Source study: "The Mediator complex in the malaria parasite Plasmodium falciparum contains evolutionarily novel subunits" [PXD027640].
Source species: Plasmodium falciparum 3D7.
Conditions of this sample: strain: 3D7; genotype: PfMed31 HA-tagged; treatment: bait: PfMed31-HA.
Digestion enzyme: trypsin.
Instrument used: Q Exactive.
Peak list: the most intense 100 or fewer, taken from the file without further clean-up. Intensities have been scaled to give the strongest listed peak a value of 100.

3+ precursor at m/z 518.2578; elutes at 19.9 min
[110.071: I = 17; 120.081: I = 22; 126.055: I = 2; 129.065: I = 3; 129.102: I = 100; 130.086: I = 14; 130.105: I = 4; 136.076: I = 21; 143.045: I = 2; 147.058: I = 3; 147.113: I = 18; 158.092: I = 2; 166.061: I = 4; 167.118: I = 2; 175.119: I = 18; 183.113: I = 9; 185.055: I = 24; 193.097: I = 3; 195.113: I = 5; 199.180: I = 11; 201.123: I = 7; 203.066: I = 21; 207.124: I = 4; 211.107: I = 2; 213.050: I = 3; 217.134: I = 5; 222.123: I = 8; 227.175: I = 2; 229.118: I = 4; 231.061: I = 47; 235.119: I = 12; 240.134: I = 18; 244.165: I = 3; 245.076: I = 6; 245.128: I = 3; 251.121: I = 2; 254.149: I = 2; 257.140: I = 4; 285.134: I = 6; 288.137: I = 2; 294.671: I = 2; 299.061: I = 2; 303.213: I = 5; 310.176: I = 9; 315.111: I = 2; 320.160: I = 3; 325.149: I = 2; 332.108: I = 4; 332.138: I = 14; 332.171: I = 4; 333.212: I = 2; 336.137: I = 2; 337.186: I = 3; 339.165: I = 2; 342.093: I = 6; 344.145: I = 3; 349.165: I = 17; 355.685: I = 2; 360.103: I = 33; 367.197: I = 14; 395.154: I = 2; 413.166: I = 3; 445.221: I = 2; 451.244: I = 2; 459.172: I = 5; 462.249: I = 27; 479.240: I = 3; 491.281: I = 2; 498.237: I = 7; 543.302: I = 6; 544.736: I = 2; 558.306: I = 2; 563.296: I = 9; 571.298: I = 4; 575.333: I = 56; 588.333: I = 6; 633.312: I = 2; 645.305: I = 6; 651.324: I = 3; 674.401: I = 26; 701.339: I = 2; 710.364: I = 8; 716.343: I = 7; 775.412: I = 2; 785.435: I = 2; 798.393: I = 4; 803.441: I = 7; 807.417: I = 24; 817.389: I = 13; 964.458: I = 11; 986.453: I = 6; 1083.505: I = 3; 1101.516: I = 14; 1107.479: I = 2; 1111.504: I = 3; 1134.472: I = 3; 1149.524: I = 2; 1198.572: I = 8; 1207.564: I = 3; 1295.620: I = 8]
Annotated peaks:
y1-H2O: 129.10
Imm-F: 120.08
Imm-Y: 136.08
y1: 147.11
b2-H2O: 240.13
Imm-H: 110.07
y9: 1101.52
y3: 367.20
y1-NH3: 130.09
y7: 817.39
y8: 964.46
y2: 310.18
y10: 1198.57
y11: 1295.62
y6: 716.34
y4: 498.24
y5: 645.31
b5-H2O: 571.30
y1-H2O iso1: 130.11
PPH internal: 332.17
FTA internal: 320.16
PPHF internal: 479.24
b3-H2O: 337.19
PPHFTA internal: 651.32
y9-H2O: 1083.51
PHFTAF internal: 701.34
FMG internal: 336.14
Ranked matches: {"EKPPHFTAFMGYK": 0.99}
PTMs: none; Theoretical neutral mass: 1551.7544 Da; Precursor error: -1.8 ppm; Share of listed intensity explained: 39%; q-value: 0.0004; Protein: 60S ribosomal protein L3 (PF3D7_1027800, Q8IJC6); Residues: 38-50; Protein's organism: Plasmodium falciparum; Observed mass: 1551.752 Da; Residues whose order the peaks leave open: E1-K2